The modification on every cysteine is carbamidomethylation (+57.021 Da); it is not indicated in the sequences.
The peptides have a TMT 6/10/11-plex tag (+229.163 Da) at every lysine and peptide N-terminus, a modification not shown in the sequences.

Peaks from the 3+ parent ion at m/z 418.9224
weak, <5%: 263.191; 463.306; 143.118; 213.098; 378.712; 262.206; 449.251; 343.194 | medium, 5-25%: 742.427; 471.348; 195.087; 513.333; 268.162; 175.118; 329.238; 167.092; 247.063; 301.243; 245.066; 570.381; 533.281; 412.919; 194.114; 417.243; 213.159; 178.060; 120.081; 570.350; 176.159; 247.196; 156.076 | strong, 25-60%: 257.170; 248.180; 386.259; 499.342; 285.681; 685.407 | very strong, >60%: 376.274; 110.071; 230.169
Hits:
- VGIADGHK: near certain
Modified residues: only the fixed ones
Molecular formula: C50[13C]8H97N13[15N]2O15
Monoisotopic mass: 1253.7498 Da
Mass error: -3.5 ppm
Cleavages seen: 7 of 7
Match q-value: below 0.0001
Protein's organism: Mus musculus
Neutral mass: 1253.745 Da
Peaks accounted for: 376.274: y1 | 513.333: y2 | 257.170: y2(2+) | 570.350: y3 | 285.681: y3(2+) | 343.194: y4(2+) | 378.712: y5(2+) | 329.238: b1 | 386.259: b2 | 499.342: b3 | 570.381: b4 | 685.407: b5 | 742.427: b6 | 301.243: a1 | 471.348: a3 | 412.919: prec-18(3+) | 167.092: GH-28 internal | 195.087: GH internal | 110.071: Imm-H | 230.169: intact tag

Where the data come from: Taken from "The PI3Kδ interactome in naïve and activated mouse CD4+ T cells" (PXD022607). The sample analysed here came from Mus musculus. Protein digestion was performed with trypsin. MS2 spectra: HCD, acquired on Q Exactive Plus.